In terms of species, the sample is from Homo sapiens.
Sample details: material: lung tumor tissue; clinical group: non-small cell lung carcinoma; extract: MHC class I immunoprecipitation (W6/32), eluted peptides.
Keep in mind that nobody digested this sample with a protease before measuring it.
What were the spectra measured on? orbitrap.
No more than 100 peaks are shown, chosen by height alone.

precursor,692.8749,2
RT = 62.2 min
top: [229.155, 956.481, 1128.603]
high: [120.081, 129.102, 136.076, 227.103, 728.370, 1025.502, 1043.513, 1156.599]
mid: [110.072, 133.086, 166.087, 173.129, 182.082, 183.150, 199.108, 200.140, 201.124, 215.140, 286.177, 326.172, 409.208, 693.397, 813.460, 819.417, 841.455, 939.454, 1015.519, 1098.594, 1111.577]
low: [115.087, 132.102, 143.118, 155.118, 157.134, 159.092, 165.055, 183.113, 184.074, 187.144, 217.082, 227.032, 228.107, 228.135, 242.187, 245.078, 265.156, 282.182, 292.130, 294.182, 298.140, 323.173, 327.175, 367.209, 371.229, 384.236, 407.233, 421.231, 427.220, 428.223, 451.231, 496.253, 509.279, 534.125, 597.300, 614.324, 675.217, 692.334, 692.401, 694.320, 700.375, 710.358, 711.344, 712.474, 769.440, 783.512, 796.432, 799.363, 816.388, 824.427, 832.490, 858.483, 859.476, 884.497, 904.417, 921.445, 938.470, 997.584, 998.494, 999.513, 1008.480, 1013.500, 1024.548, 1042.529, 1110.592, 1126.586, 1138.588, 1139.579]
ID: NLRETNLDSLPL
Estimated confidence: near certain
Modified residues: none
Calculated mass: 1383.7358 Da
Precursor mass error: -0.4 ppm
Bonds covered: 9 of 11
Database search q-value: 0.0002
From protein: Vimentin (VIM, P08670)
Species: Homo sapiens
Marked peaks: 132.102 y1 +L, 229.155 y2 +P, 228.135 b2 +NL, 384.236 b3 +R, 614.324 b5 +ET, 728.370 b6 +N, 841.455 b7 +L, 421.231 b7²⁺, 956.481 b8 +D, 1043.513 b9 +S, 1156.599 b10 +L, 367.209 b3-NH3, 496.253 b4-NH3, 597.300 b5-NH3, 710.358 b6-H2O, 711.344 b6-NH3, 824.427 b7-NH3, 938.470 b8-H2O, 939.454 b8-NH3, 1025.502 b9-H2O, 1138.588 b10-H2O, 200.140 a2, 700.375 a6, 813.460 a7, 1015.519 a9, 1128.603 a10, 173.129 int(SL-CO), 183.113 int(SL-H2O), 201.124 int(SL)